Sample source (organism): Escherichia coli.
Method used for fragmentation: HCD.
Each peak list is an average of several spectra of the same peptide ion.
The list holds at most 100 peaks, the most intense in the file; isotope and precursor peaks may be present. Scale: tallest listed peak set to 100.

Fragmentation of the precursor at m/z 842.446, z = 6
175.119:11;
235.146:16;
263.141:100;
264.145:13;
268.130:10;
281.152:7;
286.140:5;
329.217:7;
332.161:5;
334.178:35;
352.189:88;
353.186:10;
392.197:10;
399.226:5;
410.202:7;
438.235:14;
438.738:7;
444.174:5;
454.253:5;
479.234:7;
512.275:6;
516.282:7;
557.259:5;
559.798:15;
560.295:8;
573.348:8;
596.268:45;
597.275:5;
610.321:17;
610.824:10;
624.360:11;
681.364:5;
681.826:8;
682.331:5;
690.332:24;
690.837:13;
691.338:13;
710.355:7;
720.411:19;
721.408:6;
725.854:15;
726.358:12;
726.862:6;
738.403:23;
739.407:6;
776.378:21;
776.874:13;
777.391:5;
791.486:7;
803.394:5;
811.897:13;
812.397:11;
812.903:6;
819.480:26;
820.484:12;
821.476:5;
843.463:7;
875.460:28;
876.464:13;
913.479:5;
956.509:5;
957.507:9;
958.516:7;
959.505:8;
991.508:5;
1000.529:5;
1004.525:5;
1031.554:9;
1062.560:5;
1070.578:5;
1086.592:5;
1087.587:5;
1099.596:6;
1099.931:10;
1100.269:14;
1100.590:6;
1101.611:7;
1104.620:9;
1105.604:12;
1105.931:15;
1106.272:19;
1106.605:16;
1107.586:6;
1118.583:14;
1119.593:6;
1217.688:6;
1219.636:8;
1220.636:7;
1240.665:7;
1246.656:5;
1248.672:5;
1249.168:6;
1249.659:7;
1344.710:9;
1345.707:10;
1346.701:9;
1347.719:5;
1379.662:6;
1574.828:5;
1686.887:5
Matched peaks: 175.119 [y1]; 454.253 [y4]; 624.360 [y6]; 738.403 [y7]; 875.460 [y8]; 438.235 [y8++]; 1031.554 [y10]; 516.282 [y10++]; 1118.583 [y11]; 559.798 [y11++]; 1219.636 [y12]; 610.321 [y12++]; 1379.662 [y13]; 690.332 [y13++]; 725.854 [y14++]; 776.378 [y15++]; 811.897 [y16++]; 1004.525 [y29+++]; 329.217 [b3]; 573.348 [b5]; 720.411 [b6]; 819.480 [b7]; 1104.620 [b10]; 1217.688 [b11]; 1070.578 [b20++]; 1105.604 [b31+++]; 957.507 [y9-NH3]; 681.826 [y13-NH3++]; 803.394 [y16-NH3++]; 959.505 [y19-H2O++]; 1686.887 [y33-NH3++]; 1086.592 [b10-H2O]; 1087.587 [b10-NH3]; 791.486 [a7]; 268.130 [int. PST-H2O]; 286.140 [int. PST]; 332.161 [int. SPF]; 334.178 [int. YGL]; 392.197 [int. PFF]; 399.226 [int. PSTI]; 479.234 [int. SPFF]; 438.738 [y8++ iso1]; 560.295 [y11++ iso1]; 610.824 [y12++ iso1]; 682.331 [y13-NH3++ iso1]; 690.837 [y13++ iso1]; 691.338 [y13++ iso2]; 721.408 [b6 iso1]; 726.358 [y14++ iso1]; 726.862 [y14++ iso2]; 739.407 [y7 iso1]; 776.874 [y15++ iso1]; 812.397 [y16++ iso1]; 812.903 [y16++ iso2]; 820.484 [b7 iso1]; 821.476 [b7 iso2]; 876.464 [y8 iso1]; 958.516 [y9-NH3 iso1]; 1105.931 [b31+++ iso1]; 1106.272 [b31+++ iso2]; 1106.605 [b31+++ iso3]; 1119.593 [y11 iso1]; 1220.636 [y12 iso1]
Likeliest peptide: KISPFFVPSTIVNMVAGHLTIMYGLRGPSISIATAC(+57.02)TSGVHNIGHAAR
Confidence in the match: high, 98%
Alternative assignments: none in contention
Chemical formula: C225H362N64O62S3 | Monoisotopic mass: 5048.6303 Da | Explained intensity: 59% | Organism: Escherichia coli | Order taken from the database: K1-S3, P4-F5, P8-T10, V12-L19, I21-S31, G39-V40, I43-G44, H45-A47